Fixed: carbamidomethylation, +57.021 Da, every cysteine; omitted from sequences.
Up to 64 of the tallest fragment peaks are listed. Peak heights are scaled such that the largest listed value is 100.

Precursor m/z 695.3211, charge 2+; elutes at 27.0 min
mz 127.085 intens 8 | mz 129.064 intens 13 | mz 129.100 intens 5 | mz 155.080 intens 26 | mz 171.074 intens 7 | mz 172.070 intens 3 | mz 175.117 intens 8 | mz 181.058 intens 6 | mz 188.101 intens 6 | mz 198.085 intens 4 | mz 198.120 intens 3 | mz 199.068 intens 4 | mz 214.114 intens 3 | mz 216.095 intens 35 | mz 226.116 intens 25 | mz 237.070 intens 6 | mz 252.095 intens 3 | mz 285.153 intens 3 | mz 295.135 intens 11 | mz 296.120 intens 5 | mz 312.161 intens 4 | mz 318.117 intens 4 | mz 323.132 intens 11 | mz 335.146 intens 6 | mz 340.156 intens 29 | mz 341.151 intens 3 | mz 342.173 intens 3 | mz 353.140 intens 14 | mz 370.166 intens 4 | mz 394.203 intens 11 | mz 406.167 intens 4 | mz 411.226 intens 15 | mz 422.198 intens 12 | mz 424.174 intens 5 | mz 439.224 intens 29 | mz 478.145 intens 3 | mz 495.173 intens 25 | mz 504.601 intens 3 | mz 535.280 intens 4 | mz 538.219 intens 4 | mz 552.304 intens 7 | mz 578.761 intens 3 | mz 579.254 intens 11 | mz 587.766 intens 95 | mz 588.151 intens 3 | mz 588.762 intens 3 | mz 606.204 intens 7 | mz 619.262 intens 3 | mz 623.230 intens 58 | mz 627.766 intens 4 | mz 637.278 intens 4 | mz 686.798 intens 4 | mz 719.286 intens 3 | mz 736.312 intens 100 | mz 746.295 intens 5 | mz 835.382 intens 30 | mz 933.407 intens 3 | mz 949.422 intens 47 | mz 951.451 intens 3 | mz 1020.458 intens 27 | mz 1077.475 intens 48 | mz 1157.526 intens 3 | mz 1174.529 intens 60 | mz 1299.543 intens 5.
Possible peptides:
  TNPGANVIQCCR | 99%
Chemical formula: C54H92N20O19S2
Mass error: -0.9 ppm
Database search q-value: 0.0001
Precursor neutral mass: 1388.628 Da
Identified fragments:
127.085,internal-PG-CO
129.064,internal-GA
155.080,internal-PG
175.117,y1+
188.101,a2+
198.085,b2-H2O+
199.068,b2-NH3+
214.114,internal-NV
216.095,b2+
226.116,internal-PGA
285.153,a3+
295.135,b3-H2O+
296.120,b3-NH3+
318.117,y2-NH3+
335.146,y2+
340.156,internal-NPGA
342.173,a4+
353.140,b4-NH3+
370.166,b4+
424.174,b5-NH3+
439.224,internal-PGANV
478.145,y3-NH3+
495.173,y3+
538.219,b6-NH3+
552.304,internal-PGANVI
579.254,y10-NH3++
587.766,y10++
606.204,y4-NH3+
623.230,y4+
686.798,p-NH3++
719.286,y5-NH3+
736.312,y5+
835.382,y6+
949.422,y7+
1020.458,y8+
1077.475,y9+
1174.529,y10+

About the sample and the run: Origin (species): Arabidopsis thaliana. The proteins were cleaved with trypsin. MS/MS on Orbitrap Exploris 480, fragmentation by HCD.